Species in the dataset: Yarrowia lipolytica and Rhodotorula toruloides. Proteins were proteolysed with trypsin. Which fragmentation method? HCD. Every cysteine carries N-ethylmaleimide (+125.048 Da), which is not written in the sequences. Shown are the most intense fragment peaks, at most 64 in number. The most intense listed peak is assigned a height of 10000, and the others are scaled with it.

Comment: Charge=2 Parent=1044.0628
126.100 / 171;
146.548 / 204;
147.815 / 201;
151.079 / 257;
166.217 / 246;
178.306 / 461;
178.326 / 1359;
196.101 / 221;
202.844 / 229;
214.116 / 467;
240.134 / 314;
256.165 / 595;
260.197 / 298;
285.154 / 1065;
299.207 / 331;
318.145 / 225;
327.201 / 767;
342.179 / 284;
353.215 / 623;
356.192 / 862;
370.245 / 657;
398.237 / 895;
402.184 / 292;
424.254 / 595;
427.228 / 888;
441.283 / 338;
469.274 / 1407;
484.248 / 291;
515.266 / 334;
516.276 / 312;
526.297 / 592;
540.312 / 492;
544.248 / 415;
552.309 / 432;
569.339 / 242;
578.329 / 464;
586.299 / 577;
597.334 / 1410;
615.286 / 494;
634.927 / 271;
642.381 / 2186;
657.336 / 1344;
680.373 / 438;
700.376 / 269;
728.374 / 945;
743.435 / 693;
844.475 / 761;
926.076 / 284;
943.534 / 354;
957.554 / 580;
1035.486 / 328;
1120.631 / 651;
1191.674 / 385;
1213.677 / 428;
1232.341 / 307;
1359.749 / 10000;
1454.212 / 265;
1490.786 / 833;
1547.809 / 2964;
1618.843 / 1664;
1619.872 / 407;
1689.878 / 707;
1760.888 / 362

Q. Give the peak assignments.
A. 260.197 is y2 +IK; 642.381 is y6; 743.435 is y7 +T; 844.475 is y8 +T; 957.554 is y9 +L; 1120.631 is y10 +Y; 1191.674 is y11 +A; 1359.749 is y13 +PA; 680.373 is y13++; 1490.786 is y14 +M; 1547.809 is y15 +G; 1618.843 is y16 +A; 1689.878 is y17 +A; 256.165 is b3 +LAA; 327.201 is b4 +A; 398.237 is b5 +A; 469.274 is b6 +A; 540.312 is b7 +A; 597.334 is b8 +G; 728.374 is b9 +M; 299.207 is a4; 370.245 is a5; 441.283 is a6; 569.339 is a8; 700.376 is a9; 214.116 is internal-AAA; 240.134 is internal-PAA; 285.154 is internal-AAAA; 516.276 is internal-PAAYL

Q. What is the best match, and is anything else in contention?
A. LAAAAAAGMPAAYLTTPADVIK 99%

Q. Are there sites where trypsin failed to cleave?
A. None present.

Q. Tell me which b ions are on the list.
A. b3, b4, b5, b6, b7, b8 and b9.

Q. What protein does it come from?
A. Mitochondrial aspartate-glutamate transporter AGC1 (FGENESH: predicted gene_9.465, A0A0K3CJZ1, Rhodotorula toruloides), residues 564 to 585; number of other genes with the same peptide: 1.